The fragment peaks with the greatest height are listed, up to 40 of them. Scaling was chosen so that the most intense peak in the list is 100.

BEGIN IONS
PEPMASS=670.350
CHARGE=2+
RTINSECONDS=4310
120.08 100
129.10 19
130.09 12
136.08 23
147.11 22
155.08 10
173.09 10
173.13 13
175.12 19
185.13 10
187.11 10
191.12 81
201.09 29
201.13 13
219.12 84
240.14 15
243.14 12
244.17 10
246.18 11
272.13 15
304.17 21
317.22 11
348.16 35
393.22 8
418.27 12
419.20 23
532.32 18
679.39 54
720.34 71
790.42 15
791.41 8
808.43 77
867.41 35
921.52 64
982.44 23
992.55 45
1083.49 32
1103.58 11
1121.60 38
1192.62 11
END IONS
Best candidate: FAEALEFNTAVK
Confidence: 99%
Could also be: none found
Modified residues: none
Matched intensity: 74%
Neutral mass: 1338.685 Da
Residues the ladder does not order: none
Ions assigned:
120.08: immonium F
219.12: b2
191.12: a2
808.43: y7
921.52: y8
679.39: y6
992.55: y9
1121.60: y10
348.16: b3
201.09: internal-AE
419.20: b4
147.11: y1
129.10: y1-H2O
532.32: y5
790.42: y7-H2O
272.13: internal-AEA
243.14: internal-LE
130.09: y1-NH3
418.27: y4
1103.58: y10-H2O
1192.62: y11
246.18: y2
317.22: y3
173.09: internal-TA
155.08: internal-TA-H2O
185.13: internal-AL
791.41: y7-NH3

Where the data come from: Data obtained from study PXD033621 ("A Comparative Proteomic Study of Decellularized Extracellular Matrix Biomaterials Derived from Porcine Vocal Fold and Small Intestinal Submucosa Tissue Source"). The biological material was derived from Sus scrofa. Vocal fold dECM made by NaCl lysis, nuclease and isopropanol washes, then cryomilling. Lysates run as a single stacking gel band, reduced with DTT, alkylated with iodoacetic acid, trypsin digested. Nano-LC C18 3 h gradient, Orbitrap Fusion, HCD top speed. enzyme=trypsin. Tandem mass spectra were obtained on Orbitrap Fusion.